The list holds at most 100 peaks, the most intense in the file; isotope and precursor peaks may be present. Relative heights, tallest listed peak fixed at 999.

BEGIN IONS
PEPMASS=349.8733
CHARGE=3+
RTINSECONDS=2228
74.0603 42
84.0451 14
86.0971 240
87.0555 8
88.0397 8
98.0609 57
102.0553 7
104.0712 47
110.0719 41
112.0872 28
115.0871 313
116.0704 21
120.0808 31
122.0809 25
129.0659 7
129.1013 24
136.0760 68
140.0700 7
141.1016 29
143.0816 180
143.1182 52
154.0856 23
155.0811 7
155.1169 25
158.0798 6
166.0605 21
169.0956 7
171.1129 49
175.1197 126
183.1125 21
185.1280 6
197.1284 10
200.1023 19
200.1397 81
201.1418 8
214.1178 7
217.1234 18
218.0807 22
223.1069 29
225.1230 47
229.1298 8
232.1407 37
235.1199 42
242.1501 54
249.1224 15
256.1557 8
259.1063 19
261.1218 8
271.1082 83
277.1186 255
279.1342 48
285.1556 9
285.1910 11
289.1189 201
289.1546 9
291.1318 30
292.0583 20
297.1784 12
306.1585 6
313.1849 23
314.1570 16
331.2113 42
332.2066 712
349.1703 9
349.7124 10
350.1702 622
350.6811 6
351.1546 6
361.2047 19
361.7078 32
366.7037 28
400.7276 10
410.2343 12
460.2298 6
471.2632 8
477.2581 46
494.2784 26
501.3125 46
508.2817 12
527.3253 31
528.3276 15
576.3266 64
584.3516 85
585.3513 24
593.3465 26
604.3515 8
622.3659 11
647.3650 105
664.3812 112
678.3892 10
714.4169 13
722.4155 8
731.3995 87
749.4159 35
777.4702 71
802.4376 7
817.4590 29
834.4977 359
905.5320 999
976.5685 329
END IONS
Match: AAAGLAVYRR
Chance of being right: 0.99
Modified residues: none; Elemental formula: C46H78N16O12; Monoisotopic mass: 1046.5985 Da; Precursor mass error: -0.4 ppm; Share of listed intensity explained: 49%; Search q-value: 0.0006; Protein match: SWI/SNF complex subunit SMARCC1 (SMARCC1, Q92922); Protein's organism: Homo sapiens; Order not fixed by the main ion series: Y8-R9
Interpreted peaks:
m/z 86.0971: L/I immonium
m/z 112.0872: R-NH3 immonium
m/z 115.0871: a2
m/z 129.0659: internal-AG
m/z 136.0760: Y immonium
m/z 143.0816: b2
m/z 143.1182: internal-GL-CO
m/z 171.1129: internal-GL
m/z 175.1197: y1
m/z 185.1280: internal-LA
m/z 200.1023: internal-AAG
m/z 214.1178: b3
m/z 242.1501: internal-AGL
m/z 297.1784: y4^2
m/z 313.1849: internal-AAGL
m/z 477.2581: y3-NH3
m/z 494.2784: y3
m/z 576.3266: y4-NH3
m/z 593.3465: y4
m/z 647.3650: y5-NH3
m/z 664.3812: y5
m/z 777.4702: y6
m/z 817.4590: y7-NH3
m/z 834.4977: y7
m/z 905.5320: y8
m/z 976.5685: y9

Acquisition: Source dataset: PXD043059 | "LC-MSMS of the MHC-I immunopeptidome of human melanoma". The sample originates from Homo sapiens. Experimental condition: extract: MHC class I immunoprecipitated peptides. Enzyme: none (no digestion step). Recorded on orbitrap.